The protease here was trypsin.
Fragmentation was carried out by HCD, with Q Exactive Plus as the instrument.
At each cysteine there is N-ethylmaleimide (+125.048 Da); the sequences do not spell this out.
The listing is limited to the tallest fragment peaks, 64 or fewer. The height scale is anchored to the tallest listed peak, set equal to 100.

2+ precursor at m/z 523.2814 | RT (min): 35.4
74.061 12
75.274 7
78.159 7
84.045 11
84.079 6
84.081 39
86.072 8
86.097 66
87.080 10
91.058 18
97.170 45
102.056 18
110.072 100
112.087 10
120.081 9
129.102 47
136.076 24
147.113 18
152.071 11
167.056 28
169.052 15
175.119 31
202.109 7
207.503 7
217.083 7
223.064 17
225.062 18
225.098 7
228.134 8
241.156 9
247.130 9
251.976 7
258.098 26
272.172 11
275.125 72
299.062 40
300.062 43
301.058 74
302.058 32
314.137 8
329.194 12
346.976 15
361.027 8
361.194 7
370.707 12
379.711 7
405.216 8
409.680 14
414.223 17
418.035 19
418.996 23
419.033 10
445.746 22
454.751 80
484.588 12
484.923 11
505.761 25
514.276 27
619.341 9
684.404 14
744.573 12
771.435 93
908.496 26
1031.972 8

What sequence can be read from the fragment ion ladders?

Charge 2+ and m/z 523.2814 put the neutral mass of the precursor at 1044.548 Da.

y-ion ladder, read starting at the C-terminus, from H2O plus a proton (19.018):
y1 175.119: +156.101 = R
y2 272.172: +97.053 = P
y3 329.194: +57.022 = G
y 684.404: +355.210 = a gap, left open
y 771.435: +87.031 = S
y 908.496: +137.061 = H
Taking the last y ion from MH+ leaves 137.06 = H

From these steps alone: HHS{355.210}GPR.

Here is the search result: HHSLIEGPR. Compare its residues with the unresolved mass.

355.210: LIE, 355.211 by calculation
Its calculated mass is 1044.546 Da, and the precursor gives 1044.548.

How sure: 99%
Peak identities: immonium E-H2O (84.045), immonium L/I (86.097), immonium E (102.056), immonium H (110.072), immonium R-NH3 (112.087), y1 (175.119), a2 (247.130), y2 (272.172), b2 (275.125), y3 (329.194), y8-H2O++ (445.746), y8++ (454.751), p-H2O++ (514.276), y6 (684.404), y7 (771.435), y8 (908.496)